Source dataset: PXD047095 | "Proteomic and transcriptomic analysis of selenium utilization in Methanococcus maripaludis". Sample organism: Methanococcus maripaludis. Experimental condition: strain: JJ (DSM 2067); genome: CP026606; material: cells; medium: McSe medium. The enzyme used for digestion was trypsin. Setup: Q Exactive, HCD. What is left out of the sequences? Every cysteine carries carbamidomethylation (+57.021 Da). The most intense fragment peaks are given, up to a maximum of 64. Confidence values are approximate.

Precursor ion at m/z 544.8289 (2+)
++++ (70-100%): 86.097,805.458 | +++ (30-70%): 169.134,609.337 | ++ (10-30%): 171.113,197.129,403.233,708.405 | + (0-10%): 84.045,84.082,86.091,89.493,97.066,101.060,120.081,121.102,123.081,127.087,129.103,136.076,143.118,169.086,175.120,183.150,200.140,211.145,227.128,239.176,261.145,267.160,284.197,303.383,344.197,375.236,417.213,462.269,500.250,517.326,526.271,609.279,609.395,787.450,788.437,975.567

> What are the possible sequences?
1. IGIPVFSSIR - 0.99

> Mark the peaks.
175.120 -> y1, 375.236 -> y3, 462.269 -> y4, 609.337 -> y5, 708.405 -> y6, 805.458 -> y7, 403.233 -> y7++, 975.567 -> y9, 171.113 -> b2, 284.197 -> b3, 787.450 -> y7-H2O, 788.437 -> y7-NH3, 143.118 -> a2, 169.134 -> internal-PV-CO, 183.150 -> internal-IP-CO, 197.129 -> internal-PV, 211.145 -> internal-IP, 344.197 -> internal-PVF, 86.097 -> immonium L/I, 120.081 -> immonium F

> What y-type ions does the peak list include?
y1, y3, y4, y5, y6, y7 and y9.

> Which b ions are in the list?
b2 and b3.

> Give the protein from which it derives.
Ribosomal protein S12 methylthiotransferase accessory factor (HNP93_000673, A0A7J9RX85), residues 45 to 54; number of other genes with the same peptide: 11.

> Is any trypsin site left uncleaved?
None.